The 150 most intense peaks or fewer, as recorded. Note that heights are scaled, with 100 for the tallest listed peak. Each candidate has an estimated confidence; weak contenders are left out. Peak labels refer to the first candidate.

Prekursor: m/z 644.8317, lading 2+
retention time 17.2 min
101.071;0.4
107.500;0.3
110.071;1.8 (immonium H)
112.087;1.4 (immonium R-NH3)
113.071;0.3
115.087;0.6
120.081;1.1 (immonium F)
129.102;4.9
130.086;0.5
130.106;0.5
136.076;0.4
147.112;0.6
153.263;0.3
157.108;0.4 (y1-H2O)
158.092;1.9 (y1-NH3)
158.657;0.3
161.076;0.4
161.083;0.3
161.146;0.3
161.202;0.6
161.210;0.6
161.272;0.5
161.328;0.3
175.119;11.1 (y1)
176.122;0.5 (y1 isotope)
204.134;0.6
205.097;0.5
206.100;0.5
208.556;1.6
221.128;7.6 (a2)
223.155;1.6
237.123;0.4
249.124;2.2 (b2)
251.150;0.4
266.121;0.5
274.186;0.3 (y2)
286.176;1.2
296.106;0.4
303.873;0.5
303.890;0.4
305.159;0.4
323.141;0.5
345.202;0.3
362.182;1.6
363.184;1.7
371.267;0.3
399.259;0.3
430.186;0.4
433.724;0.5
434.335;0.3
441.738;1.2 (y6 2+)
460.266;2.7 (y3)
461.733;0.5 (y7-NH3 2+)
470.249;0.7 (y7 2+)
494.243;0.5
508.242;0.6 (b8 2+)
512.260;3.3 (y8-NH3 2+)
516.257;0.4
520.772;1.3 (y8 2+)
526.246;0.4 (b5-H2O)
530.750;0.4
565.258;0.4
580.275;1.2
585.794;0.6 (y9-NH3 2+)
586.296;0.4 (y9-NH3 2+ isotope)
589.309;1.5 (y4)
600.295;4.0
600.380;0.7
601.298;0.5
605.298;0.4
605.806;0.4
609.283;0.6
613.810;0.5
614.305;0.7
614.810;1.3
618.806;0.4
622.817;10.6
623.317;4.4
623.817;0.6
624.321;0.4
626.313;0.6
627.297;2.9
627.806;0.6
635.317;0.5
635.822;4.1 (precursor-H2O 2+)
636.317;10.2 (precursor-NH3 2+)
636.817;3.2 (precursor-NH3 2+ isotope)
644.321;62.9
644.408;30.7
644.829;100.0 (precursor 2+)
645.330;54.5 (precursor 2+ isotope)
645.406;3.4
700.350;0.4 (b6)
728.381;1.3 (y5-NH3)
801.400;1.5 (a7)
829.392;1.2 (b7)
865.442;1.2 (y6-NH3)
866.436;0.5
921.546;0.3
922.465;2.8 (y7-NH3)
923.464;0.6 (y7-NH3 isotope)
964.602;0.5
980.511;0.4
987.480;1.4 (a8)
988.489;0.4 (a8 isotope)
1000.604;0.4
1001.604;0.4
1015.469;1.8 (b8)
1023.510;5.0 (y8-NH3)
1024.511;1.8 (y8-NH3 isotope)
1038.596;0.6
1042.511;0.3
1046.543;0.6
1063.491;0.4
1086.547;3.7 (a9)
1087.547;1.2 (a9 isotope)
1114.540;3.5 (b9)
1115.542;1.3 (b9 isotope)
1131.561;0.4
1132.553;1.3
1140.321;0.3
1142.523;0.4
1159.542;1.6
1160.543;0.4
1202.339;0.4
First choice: TFTGHREWVR
Conf.: firm
Next best: none close
Formula: C58H85N19O15
Calculated mass: 1287.6473 Da
Error: +1.2 ppm
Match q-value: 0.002
Organism: Homo sapiens
Measured neutral mass: 1287.649 Da

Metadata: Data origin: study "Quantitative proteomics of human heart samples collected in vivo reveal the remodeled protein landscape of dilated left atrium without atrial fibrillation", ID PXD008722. The sample is from Homo sapiens. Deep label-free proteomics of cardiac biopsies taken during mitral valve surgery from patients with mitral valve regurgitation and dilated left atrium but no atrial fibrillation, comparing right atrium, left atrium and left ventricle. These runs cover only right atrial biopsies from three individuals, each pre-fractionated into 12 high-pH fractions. Recorded for this sample: material: right atrium biopsy; clinical group: mitral valve regurgitation; fraction: 5. Digestion of the proteins employed trypsin. Acquisition: HCD on Q Exactive.